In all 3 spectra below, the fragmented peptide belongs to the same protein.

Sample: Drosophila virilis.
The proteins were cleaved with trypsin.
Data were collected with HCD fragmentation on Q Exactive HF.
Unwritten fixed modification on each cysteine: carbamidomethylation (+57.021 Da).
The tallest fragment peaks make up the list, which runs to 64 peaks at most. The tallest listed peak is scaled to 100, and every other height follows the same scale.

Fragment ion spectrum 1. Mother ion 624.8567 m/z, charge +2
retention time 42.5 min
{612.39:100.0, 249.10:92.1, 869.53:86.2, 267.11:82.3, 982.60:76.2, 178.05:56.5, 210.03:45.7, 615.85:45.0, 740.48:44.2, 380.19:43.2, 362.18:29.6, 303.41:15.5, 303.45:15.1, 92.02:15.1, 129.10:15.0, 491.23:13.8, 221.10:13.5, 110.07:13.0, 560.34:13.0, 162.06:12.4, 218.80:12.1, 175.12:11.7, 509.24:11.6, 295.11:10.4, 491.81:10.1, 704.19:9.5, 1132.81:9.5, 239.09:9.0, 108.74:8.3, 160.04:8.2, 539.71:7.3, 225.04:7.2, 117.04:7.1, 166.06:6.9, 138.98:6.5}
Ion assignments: y1 = 175.12, y5 = 612.39, y6 = 740.48, y7 = 869.53, y8 = 982.60, y8^2 = 491.81, y9^2 = 560.34, b2 = 267.11, b3 = 380.19, b4 = 509.24, b2-18 = 249.10, b3-18 = 362.18, b4-18 = 491.23, p-18^2 = 615.85, H immonium = 110.07
Hits: {"EHLEKPIQVR": 0.99}

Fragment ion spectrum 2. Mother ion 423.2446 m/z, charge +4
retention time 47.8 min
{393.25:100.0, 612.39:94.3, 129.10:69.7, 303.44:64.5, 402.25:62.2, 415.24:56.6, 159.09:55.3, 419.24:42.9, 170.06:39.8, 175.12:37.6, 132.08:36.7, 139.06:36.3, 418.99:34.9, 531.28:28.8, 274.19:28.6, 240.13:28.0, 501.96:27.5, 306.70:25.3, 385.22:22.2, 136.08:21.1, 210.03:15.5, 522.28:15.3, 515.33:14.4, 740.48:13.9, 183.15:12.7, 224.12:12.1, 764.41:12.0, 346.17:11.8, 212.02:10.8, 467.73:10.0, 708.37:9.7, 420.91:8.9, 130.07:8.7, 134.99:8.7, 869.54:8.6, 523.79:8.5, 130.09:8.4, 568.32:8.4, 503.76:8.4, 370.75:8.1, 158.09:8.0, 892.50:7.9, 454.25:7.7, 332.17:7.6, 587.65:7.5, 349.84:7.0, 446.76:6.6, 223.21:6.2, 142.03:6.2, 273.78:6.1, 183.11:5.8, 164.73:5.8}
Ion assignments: y1 = 175.12, y2 = 274.19, y3 = 402.25, y4 = 515.33, y5 = 612.39, y5^2 = 306.70, y6 = 740.48, y6^2 = 370.75, y12^3 = 501.96, b5 = 708.37, y1-17 = 158.09, y3-17 = 385.22, b5-17^2 = 346.17, b8-17^2 = 531.28, p-17^4 = 418.99, int. VREH = 522.28, W immonium = 159.09, p-17^4 13C = 419.24
Hits: {"WVREHLEKPIQVR": 0.99}

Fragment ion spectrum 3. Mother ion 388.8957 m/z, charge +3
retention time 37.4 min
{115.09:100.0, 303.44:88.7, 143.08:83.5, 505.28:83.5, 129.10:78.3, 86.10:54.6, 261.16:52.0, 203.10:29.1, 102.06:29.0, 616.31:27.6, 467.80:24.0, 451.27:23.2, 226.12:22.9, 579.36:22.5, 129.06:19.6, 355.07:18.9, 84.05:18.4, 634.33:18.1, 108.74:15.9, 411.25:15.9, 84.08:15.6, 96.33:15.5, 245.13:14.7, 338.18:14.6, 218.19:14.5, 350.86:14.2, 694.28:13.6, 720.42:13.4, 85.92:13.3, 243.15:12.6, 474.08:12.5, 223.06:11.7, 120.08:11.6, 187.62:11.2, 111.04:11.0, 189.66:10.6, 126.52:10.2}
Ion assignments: y2 = 338.18, y3 = 451.27, y4 = 579.36, y6^2 = 411.25, y7^2 = 467.80, a2 = 203.10, E-18 immonium = 84.05, K-17 immonium = 84.08, L/I immonium = 86.10, E immonium = 102.06
Hits: {"TEINKKIYR": 0.99}

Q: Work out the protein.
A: Uncharacterized protein, isoform A (Dvir\GJ23255, B4LZI6).

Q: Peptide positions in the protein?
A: WVREHLEKPIQVR (196-208), EHLEKPIQVR (199-208), TEINKKIYR (278-286).

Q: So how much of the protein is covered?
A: 5% coverage, from 22 of 415 residues.